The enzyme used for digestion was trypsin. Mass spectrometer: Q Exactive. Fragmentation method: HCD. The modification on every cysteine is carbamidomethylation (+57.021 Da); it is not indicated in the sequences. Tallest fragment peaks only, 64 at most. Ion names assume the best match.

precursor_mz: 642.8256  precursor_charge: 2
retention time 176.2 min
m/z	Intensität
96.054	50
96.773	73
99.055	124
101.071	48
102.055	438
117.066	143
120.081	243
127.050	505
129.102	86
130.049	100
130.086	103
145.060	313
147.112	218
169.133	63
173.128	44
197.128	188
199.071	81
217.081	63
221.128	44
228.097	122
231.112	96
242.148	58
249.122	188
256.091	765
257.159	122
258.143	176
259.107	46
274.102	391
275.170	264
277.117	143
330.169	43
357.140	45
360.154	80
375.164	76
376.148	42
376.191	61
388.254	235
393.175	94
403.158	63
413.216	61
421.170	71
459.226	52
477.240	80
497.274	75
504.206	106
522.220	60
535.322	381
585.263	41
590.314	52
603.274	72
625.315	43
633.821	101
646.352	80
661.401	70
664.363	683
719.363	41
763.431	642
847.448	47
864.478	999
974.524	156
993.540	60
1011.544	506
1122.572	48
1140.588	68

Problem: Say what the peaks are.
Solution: 101.071 [imm. Q] | 102.055 [imm. E] | 117.066 [a2] | 120.081 [imm. F] | 127.050 [b2-H2O] | 129.102 [y1-H2O] | 130.086 [y1-NH3] | 145.060 [b2] | 147.112 [y1] | 199.071 [int(SE-H2O)] | 217.081 [int(SE)] | 221.128 [int(FT-CO)] | 231.112 [int(FT-H2O)] | 242.148 [int(LQ)] | 249.122 [int(FT)] | 256.091 [b3-H2O] | 257.159 [y2-H2O] | 258.143 [y2-NH3] | 259.107 [int(EF-H2O)] | 274.102 [b3] | 275.170 [y2] | 277.117 [int(EF)] | 388.254 [y3] | 393.175 [a4] | 403.158 [b4-H2O] | 421.170 [b4] | 497.274 [y8-H2O^2+] | 504.206 [b5-H2O] | 522.220 [b5] | 535.322 [y4] | 603.274 [b6-H2O] | 633.821 [precursor-H2O^2+] | 646.352 [y5-H2O] | 664.363 [y5] | 763.431 [y6] | 847.448 [y7-NH3] | 864.478 [y7] | 993.540 [y8-H2O] | 1011.544 [y8] | 1122.572 [y9-H2O] | 1140.588 [y9]

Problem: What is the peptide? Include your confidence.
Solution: GSEFTVEFLQK - 99%

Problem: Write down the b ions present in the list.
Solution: b2, b3, b4 and b5.

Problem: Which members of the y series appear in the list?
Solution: y1, y2, y3, y4, y5, y6, y7, y8 and y9.

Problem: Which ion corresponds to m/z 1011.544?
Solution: The signal at m/z 1011.544 corresponds to y8, namely the last 8 residues (FTVEFLQK), charge 1+.

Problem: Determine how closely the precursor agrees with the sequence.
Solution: That is an error of -2.4 ppm, since the calculated m/z is 642.8272.